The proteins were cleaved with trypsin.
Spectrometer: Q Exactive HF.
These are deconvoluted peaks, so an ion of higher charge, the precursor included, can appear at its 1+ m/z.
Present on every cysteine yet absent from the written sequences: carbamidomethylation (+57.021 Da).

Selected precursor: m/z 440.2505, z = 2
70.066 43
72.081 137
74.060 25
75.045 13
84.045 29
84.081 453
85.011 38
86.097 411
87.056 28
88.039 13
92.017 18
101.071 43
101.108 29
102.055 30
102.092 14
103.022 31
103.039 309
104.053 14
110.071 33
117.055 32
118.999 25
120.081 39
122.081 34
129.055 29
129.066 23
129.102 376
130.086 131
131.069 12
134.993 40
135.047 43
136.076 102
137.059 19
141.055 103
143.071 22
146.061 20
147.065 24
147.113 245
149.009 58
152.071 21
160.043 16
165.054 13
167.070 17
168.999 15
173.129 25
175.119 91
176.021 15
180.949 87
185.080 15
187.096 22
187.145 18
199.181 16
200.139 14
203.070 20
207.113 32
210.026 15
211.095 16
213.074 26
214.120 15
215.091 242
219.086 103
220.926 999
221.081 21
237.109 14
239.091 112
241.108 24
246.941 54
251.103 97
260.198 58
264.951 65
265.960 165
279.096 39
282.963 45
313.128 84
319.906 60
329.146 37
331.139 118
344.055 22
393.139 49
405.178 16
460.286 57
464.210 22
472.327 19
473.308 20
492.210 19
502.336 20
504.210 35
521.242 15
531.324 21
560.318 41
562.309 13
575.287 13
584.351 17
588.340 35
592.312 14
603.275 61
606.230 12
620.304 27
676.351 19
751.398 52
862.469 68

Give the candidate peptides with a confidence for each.
- KYDNVIK: 0.98

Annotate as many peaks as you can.
147.113: y1
260.198: y2
473.308: y4
588.340: y5
751.398: y6
521.242: b4
620.304: b5
129.102: y1-H2O
130.086: y1-NH3
504.210: b4-NH3
603.275: b5-NH3
101.108: a1
592.312: a5
329.146: int DNV
393.139: int YDN
492.210: int YDNV
72.081: immonium V
84.081: immonium K-NH3
86.097: immonium L/I
87.056: immonium N
88.039: immonium D
136.076: immonium Y

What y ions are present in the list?
y1, y2, y4, y5 and y6.

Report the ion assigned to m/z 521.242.
It is b4 at m/z 521.242: the first 4 residues (KYDN), charge 1+.